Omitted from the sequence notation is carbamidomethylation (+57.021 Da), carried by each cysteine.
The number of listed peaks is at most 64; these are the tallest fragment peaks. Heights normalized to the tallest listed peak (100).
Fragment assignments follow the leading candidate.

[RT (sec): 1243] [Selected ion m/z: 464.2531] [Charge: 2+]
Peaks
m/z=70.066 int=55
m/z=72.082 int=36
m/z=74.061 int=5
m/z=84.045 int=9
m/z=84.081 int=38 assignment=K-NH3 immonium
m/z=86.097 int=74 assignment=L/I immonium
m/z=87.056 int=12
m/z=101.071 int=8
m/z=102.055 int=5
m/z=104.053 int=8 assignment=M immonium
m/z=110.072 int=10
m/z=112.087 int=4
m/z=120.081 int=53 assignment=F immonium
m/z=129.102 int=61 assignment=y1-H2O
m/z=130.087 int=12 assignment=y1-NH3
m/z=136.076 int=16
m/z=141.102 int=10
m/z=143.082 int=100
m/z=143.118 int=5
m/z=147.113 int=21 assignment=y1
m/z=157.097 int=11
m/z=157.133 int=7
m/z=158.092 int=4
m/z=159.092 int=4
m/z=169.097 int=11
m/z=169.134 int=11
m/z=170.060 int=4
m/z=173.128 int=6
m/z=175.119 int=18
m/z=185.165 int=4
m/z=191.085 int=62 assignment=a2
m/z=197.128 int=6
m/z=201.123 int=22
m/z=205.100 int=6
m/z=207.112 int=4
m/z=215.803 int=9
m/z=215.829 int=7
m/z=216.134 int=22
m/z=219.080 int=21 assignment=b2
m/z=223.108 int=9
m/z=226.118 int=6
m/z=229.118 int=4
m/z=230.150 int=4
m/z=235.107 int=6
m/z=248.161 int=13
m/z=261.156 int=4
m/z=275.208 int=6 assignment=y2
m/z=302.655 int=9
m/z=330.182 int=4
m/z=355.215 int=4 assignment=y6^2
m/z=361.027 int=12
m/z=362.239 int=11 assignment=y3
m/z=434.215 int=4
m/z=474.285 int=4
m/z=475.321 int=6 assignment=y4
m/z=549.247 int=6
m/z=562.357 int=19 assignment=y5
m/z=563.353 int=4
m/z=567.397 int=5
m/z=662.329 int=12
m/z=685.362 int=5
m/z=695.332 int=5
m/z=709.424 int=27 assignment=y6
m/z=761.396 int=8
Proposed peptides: {"SMFSLSKK": "99%"}
Molecular formula: C41H70N10O12S; Precursor mass error: +2.3 ppm; Intensity explained: 43%; Cleavages seen: 6 of 7; Observed mass: 926.492 Da

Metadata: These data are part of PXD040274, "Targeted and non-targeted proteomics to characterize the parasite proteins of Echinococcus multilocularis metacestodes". Species: Echinococcus multilocularis. Sample details: material: metacestode vesicle tissue; method: nanoLC C18, Q Exactive, data-dependent label-free. Proteins were subjected to digestion with trypsin. Note that fragmentation was by HCD.